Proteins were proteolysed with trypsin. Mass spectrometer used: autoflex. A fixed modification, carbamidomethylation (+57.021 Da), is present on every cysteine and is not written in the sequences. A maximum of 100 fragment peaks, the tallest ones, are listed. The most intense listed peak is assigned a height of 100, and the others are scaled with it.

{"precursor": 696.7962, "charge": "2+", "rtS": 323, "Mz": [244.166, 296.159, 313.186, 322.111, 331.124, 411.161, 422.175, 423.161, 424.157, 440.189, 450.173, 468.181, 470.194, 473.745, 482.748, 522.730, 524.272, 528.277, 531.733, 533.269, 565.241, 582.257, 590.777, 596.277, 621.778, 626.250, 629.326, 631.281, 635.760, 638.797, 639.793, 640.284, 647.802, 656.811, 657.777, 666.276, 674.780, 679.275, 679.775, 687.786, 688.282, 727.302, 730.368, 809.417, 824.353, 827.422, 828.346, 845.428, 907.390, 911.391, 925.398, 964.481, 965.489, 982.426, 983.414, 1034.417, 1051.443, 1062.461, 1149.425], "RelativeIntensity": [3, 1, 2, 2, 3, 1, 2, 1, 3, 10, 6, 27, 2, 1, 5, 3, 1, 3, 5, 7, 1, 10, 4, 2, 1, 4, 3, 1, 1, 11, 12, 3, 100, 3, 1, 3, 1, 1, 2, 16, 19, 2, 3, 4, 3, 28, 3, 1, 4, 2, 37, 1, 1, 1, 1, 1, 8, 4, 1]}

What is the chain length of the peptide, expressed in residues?
13 residues.

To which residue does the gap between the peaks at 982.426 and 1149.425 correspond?
Gap 166.999: serine (S) with phosphorylation, residue mass 166.998.

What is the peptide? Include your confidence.
NDTHPTTGSAS(ph)PK (secure)

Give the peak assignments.
244.166	y(2)+
313.186	y(3)-H3PO4+
331.124	b(3)+
411.161	y(3)+
440.189	a(4)+
450.173	b(4)-H2O+
468.181	b(4)+
482.748	y(10)-H3PO4++
522.730	y(10)-H2O++
528.277	y(6)-H3PO4+
531.733	y(10)++
533.269	y(11)-H3PO4++
565.241	b(5)+
582.257	y(11)++
590.777	y(12)-H3PO4++
626.250	y(6)+
629.326	y(7)-H3PO4+
647.802	precursor-H3PO4++
666.276	b(6)+
687.786	precursor-H2O++
688.282	precursor-NH3++
727.302	y(7)+
730.368	y(8)-H3PO4+
824.353	b(8)+
827.422	y(9)-H3PO4+
828.346	y(8)+
907.390	y(9)-H2O+
911.391	b(9)+
925.398	y(9)+
964.481	y(10)-H3PO4+
965.489	y(10)-H3PO4+ 13C
982.426	b(10)+
1051.443	b(11)-H3PO4+
1062.461	y(10)+
1149.425	b(11)+

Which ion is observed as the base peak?
The identity of the m/z 647.802 peak is precursor-H3PO4++: the whole peptide after loss of phosphoric acid.